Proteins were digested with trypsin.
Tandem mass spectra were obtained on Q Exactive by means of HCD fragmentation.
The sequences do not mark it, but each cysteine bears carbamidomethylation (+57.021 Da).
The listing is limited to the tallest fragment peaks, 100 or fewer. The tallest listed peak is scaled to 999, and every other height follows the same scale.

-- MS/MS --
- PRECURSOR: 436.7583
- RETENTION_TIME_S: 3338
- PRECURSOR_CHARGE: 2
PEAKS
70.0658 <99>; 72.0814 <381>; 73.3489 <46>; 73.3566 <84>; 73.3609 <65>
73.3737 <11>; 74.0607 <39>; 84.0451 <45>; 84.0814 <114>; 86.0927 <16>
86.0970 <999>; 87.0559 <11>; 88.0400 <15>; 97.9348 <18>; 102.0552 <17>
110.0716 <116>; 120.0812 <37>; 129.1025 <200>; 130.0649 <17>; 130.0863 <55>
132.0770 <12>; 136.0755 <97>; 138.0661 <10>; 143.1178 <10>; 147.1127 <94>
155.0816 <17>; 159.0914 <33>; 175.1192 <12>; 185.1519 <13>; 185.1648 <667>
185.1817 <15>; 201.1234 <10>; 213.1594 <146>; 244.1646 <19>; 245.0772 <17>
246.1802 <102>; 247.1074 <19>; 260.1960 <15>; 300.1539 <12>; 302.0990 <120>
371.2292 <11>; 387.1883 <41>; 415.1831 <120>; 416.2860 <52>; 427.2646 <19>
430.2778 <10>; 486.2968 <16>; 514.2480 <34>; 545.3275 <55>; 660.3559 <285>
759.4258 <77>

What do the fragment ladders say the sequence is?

In neutral form, the 2+ precursor at m/z 436.7583 has a mass of 871.502 Da.

y series, C-terminal end first, starting from the mass of water plus a proton (19.018):
y1 147.1127: +128.0949 = K
y2 246.1802: +99.0675 = V
y4 416.2860: +170.1058 = possibly A + V, or G + L/I
y5 545.3275: +129.0415 = E
y6 660.3559: +115.0284 = D
y7 759.4258: +99.0699 = V
Going from the last y ion to the whole peptide (MH+): 113.08 = L/I

With a proton (1.007) as the starting point, the b ladder from the N-terminus reads:
b2 213.1594: +212.1521 = possibly L/I + V
b ion 514.2480: +301.0886 = possibly D + W
Gap from the last b ion to MH+ - H2O: 340.25 = a stretch that the mass alone does not identify

From b 514.2480, y 416.2860 and the neutral mass: 57.02 = G
From b 514.2480, y 246.1802 and the neutral mass: 113.09 = L/I

It matches LVDEGLVK, which is 871.501 Da by calculation. The masses do not tell L from I, so that choice is not read from the ladders.

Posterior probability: 99%
Fragment matches:
  147.1127 y1+
  246.1802 y2+
  416.2860 y4+
  545.3275 y5+
  660.3559 y6+
  759.4258 y7+
  213.1594 b2+
  514.2480 b5+
  129.1025 y1-H2O+
  130.0863 y1-NH3+
  185.1648 a2+
  245.0772 int DE
  300.1539 int EGL
  302.0990 int DEG
  415.1831 int DEGL
  72.0814 imm V
  84.0451 imm E-H2O
  84.0814 imm K-NH3
  86.0970 imm L/I
  88.0400 imm D
  102.0552 imm E